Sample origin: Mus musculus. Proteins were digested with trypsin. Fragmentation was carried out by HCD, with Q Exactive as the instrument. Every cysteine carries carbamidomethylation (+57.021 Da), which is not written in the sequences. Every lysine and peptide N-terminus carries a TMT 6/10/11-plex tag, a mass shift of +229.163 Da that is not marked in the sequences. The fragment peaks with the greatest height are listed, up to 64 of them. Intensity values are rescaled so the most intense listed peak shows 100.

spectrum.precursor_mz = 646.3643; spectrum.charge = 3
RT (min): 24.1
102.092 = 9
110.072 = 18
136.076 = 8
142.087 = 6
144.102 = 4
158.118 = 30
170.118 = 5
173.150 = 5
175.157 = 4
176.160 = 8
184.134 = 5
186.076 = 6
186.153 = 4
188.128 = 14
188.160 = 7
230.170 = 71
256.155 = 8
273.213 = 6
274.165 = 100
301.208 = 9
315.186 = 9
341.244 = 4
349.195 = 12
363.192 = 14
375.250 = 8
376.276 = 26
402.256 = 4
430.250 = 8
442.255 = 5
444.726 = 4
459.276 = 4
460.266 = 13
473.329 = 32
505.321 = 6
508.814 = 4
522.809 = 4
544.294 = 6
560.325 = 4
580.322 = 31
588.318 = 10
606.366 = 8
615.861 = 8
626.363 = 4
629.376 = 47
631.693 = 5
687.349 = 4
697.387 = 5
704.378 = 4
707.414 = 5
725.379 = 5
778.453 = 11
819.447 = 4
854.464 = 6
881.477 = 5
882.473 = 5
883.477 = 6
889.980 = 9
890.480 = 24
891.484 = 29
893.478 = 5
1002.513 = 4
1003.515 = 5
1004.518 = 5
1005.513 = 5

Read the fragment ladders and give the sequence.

The precursor ion at m/z 646.3643 carries charge 3+, so its neutral mass is 1936.071 Da.

y series, C-terminal end first, starting from the mass of water plus a proton (19.018):
y1 376.276: +357.258 = K(+229.16)
y2 505.321: +129.045 = E
y3 606.366: +101.045 = T
y4 707.414: +101.048 = T
y5 778.453: +71.039 = A
y6 893.478: +115.025 = D
Gap from the last y ion to MH+: 1043.60 = a stretch that the mass alone does not identify

b ions in order from the N-terminus, measured from a proton (1.007):
b1 301.208: +300.201 = A with the terminal +229.16
b2 430.250: +129.042 = E
b3 544.294: +114.044 = N
b4 687.349: +143.055 = E(+14.02)

Joining the ladders at b 687.349 and y 893.478: 357.26 = K(+229.16)

Match: AENE[Methyl]KDATTEK, calculated mass 1936.072 Da.

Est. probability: 90%
Interpreted peaks: whole tag 230.170 | a1+ 273.213 | b1+ 301.208 | y1+ 376.276 | a2+ 402.256 | b2+ 430.250 | y2+ 505.321 | b5++ 522.809 | b3+ 544.294 | b6++ 580.322 | y3+ 606.366 | b4+ 687.349 | y4+ 707.414 | y5+ 778.453 | y6+ 893.478